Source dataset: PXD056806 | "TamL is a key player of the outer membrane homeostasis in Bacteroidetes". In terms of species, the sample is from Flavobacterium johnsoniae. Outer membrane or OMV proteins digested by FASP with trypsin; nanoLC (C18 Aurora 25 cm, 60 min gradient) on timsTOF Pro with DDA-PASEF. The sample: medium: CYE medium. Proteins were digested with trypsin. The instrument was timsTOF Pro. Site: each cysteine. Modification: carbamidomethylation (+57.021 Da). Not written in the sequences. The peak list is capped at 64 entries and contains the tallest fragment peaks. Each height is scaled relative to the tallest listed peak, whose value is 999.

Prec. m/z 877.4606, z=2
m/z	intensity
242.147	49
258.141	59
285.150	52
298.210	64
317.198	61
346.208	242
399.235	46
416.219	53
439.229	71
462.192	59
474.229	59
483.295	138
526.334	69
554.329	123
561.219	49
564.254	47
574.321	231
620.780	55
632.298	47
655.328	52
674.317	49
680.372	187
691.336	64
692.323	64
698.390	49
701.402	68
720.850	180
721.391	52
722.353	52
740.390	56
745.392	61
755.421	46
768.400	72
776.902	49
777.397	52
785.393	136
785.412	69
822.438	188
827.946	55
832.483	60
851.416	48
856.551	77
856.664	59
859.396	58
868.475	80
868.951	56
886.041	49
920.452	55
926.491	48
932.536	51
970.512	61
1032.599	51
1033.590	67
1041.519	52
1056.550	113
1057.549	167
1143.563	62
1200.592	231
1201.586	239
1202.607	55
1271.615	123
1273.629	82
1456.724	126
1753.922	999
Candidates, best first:
- LALGQAGSSFTFEVAQK - 99%
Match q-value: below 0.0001
Precursor neutral mass: 1752.907 Da
Peak identities:
- y2-NH3, 258.141
- b3, 298.210
- y3, 346.208
- b5, 483.295
- a6, 526.334
- b6, 554.329
- y5, 574.321
- b8-H2O, 680.372
- y13-H2O²⁺, 691.336
- b8, 698.390
- y6, 721.391
- b9-NH3, 768.400
- y15²⁺, 785.393
- b9, 785.412
- y7, 822.438
- precursor-NH3²⁺, 868.951
- y9, 1056.550
- y10, 1143.563
- y11, 1200.592
- y11+i, 1201.586
- y12, 1271.615
- y14, 1456.724
- precursor, 1753.922